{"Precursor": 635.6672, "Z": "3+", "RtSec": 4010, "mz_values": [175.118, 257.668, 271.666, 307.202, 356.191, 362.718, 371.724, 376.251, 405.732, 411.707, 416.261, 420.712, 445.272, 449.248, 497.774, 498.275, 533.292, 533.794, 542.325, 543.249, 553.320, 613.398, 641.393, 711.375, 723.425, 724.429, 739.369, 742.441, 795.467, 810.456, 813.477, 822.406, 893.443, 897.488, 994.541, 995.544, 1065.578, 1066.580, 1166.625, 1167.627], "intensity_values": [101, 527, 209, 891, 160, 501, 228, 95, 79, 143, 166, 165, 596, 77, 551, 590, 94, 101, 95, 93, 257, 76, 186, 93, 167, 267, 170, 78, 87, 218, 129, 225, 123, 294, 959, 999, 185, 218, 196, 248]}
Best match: [TMTpro]-AS[Phospho]PVTAPSSGLHAAVR [near certain, 99%]
Modifications: a TMTpro tag on the N-terminus and phosphorylation on S2; Molecular formula: C73[13C]7H135N22[15N]2O27P; Share of listed intensity explained: 69%; Backbone bonds with an ion: 11 of 15; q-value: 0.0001
Fragment ions: 995.544 y10 M+1, 994.541 y10, 445.272 b2-H3PO4, 498.275 y10++ M+1, 497.774 y10++, 897.488 y9, 553.320 y5, 1167.627 y12 M+1, 822.406 b5-H2O, 1066.580 y11 M+1, 810.456 y8, 1166.625 y12, 641.393 b4-H3PO4, 1065.578 y11, 739.369 b4, 723.425 y7, 416.261 y4, 813.477 b6-H3PO4, 893.443 b6-H2O, 533.794 y11++ M+1, 175.118 y1, 376.251 b1, 542.325 b3-H3PO4, 533.292 y11++, 711.375 a4, 543.249 b2, 405.732 y8++, 742.441 b5-H3PO4, 449.248 y9++

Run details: Sample details: fraction: 1. Digestion of the proteins employed trypsin. Precursor fragmentation: HCD.